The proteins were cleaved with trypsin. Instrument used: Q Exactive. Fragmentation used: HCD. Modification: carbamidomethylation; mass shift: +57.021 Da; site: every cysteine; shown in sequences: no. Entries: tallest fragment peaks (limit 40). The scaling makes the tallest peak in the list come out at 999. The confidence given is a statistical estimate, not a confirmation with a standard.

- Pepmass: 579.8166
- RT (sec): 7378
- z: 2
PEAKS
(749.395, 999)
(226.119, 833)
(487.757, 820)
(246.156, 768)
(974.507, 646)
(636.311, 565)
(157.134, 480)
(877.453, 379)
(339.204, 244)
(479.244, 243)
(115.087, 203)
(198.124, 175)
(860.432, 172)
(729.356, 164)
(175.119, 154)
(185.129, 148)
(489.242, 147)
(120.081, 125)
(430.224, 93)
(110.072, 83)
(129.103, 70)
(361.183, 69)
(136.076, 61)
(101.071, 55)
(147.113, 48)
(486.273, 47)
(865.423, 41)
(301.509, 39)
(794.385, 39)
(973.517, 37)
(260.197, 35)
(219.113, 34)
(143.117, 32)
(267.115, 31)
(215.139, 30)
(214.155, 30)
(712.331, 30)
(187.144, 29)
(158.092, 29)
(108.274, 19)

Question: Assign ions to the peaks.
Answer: y1 175.119; y2 246.156; y3 361.183; y4 489.242; y5 636.311; y6 749.395; y7 877.453; y8 974.507; y8^2 487.757; b2 185.129; y1-NH3 158.092; y7-NH3 860.432; y7-H2O^2 430.224; y8-NH3^2 479.244; a2 157.134; internal-PQ-CO 198.124; internal-PQ 226.119; internal-LPQ 339.204; internal-PQLF 486.273; internal-PQLFQD 729.356; imm Q 101.071; imm F 120.081

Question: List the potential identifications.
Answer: ALPQLFQDAR
How sure: confident
Other possibilities: n/a

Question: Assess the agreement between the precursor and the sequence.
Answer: The deviation from the calculated m/z of 579.8169 is -0.6 ppm.

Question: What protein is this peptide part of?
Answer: DnaJ heat shock protein family (Hsp40) member C1 (DNAJC1, A0A8V0XW42, Gallus gallus), residues 210 to 219.

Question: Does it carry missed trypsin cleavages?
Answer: Missed cleavages: none.

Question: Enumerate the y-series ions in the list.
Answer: y1, y2, y3, y4, y5, y6, y7 and y8.